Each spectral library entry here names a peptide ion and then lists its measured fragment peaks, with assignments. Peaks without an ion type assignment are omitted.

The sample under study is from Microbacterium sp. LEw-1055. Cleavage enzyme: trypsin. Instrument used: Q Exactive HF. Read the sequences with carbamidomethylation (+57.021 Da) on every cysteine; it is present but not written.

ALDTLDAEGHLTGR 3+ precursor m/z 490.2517
110.072 11 Imm-H
157.133 100 a2
159.076 5 int TG
175.119 15 y1
185.128 18 b2
187.144 20 int TL-CO
189.087 18 int DT-CO
199.070 6 int DT-H2O
201.121 4 int LD-CO
215.138 6 int TL
217.081 18 int DT
229.118 15 int LD
232.140 7 y2
300.153 4 b3
330.165 4 int LDT
333.188 18 y3
446.270 14 y4
583.328 6 y5
640.352 25 y6
769.393 14 y7
840.429 17 y8
955.465 22 y9
Conf.: 99%

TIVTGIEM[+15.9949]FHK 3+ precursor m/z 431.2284
110.072 10 Imm-H
120.081 2 Imm-F
129.102 5 y1-H2O
130.086 3 y1-NH3
147.113 8 y1
159.076 3 int TG
173.128 17 int VT-CO
187.144 100 a2
201.123 8 int VT
215.139 9 b2
266.159 5 y2-H2O
284.172 9 y2
285.133 2 int FH
643.316 2 y5-CH4SO
707.313 7 y5
813.425 7 y7-CH4SO
877.419 3 y7
Conf.: 99%

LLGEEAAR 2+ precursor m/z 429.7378
84.045 4 Imm-E-H2O
86.097 100 Imm-L/I
102.055 4 Imm-E
158.092 2 y1-NH3
175.119 12 y1
187.072 1 int GE
199.181 24 a2
227.175 4 b2
316.113 1 int GEE
317.193 2 y3
446.237 4 y4
632.299 14 y6
745.376 1 y7
Conf.: 98%

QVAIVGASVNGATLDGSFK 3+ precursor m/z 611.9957
129.102 69 y1-H2O
147.113 40 y1
172.072 28 int NG
200.141 22 a2
294.181 22 y2
299.172 61 b3
395.229 27 b4-NH3
412.254 31 b4
438.234 100 y4
553.258 27 y5
666.348 25 y6
708.402 28 b8-H2O
767.397 73 y7
895.455 38 y9
992.463 23 y10-NH3
1009.494 71 y10
Conf.: 99%

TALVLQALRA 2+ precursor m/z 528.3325
74.061 11 a1
84.045 8 Imm-Q-NH3
86.097 100 Imm-L/I
101.071 11 Imm-Q
112.087 2 Imm-R-NH3
145.097 59 a2
157.134 4 int AL-CO
173.092 82 b2
185.129 3 int AL
185.165 29 int LV-CO
213.160 12 int LV
229.129 8 y2-NH3
242.151 4 int LQ
246.155 4 y2
268.166 4 b3-H2O
286.176 35 b3
313.187 9 int LQA
359.241 4 y3
385.240 3 b4
412.258 2 int VLQA
430.276 13 y4
558.335 26 y5
671.419 46 y6
770.491 25 y7
883.561 13 y8
Conf.: 99%